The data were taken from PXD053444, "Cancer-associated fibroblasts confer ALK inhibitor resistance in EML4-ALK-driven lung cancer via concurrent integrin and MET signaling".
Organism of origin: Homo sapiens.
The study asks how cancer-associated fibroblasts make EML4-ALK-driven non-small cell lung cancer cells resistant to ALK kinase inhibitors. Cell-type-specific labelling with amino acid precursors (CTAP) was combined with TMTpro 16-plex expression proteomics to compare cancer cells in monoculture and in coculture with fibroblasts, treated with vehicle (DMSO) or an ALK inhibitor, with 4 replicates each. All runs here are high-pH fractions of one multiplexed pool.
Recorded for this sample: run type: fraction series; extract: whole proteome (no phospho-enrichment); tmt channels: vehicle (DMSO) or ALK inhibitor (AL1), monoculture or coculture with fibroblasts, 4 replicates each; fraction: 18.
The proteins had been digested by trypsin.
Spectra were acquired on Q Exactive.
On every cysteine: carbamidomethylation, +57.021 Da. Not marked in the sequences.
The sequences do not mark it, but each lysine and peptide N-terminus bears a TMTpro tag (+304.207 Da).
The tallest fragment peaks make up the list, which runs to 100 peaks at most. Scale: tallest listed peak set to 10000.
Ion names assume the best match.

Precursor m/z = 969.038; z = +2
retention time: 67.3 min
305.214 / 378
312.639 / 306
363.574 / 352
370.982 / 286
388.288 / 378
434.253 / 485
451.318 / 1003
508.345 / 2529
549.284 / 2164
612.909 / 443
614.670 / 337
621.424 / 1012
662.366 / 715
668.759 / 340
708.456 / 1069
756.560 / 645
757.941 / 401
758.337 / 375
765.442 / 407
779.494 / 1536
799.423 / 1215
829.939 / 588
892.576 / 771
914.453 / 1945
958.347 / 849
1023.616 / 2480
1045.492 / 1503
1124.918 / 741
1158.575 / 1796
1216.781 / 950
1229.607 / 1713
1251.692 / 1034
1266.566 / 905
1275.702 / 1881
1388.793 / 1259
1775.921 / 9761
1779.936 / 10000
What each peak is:
305.214 → cleaved tag
434.253 → b1
451.318 → y1
508.345 → y2
549.284 → b2
621.424 → y3
662.366 → b3
708.456 → y4
779.494 → y5
799.423 → b4
892.576 → y6
914.453 → b5
1023.616 → y7
1045.492 → b6
1158.575 → b7
1229.607 → b8
1275.702 → y9
1388.793 → y10
Possible identities:
* EDLHDMLASLGK - 0.99
Formula: C72[13C]14H143N17[15N]4O26S | Calculated mass: 1936.0585 Da | Share of listed intensity explained: 47% | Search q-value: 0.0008 | Residues whose order the peaks leave open: none